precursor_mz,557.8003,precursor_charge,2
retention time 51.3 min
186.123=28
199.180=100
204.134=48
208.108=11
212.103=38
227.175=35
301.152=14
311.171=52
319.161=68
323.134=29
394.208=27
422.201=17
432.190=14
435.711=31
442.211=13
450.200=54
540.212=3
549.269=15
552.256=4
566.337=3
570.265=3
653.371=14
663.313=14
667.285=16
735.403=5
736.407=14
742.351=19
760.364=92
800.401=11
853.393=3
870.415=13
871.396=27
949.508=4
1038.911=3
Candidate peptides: {"LLQPNVMN(+0.98)GK": "high"}
Precursor mass error: +0.7 ppm
Explained intensity: 73%
Cleavages seen: 7 of 9
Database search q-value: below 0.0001
Protein's organism: Salmo salar
Measured neutral mass: 1113.586 Da
Residues the ladder does not order: G9-K10
Identified fragments:
186.12	y2-H2O
199.18	a2
204.13	y2
212.10	internal PN
227.18	b2
301.15	y3-H2O
311.17	internal PNV
319.16	y3
432.19	y4-H2O
442.21	internal PNVM
450.20	y4
549.27	y5
663.31	y6
760.36	y7
871.40	y8-NH3

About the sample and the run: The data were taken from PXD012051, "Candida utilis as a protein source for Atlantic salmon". Species of origin: Salmo salar. Conditions of this sample: material: blood plasma. The enzyme used for digestion was trypsin. The spectra were recorded on Q Exactive.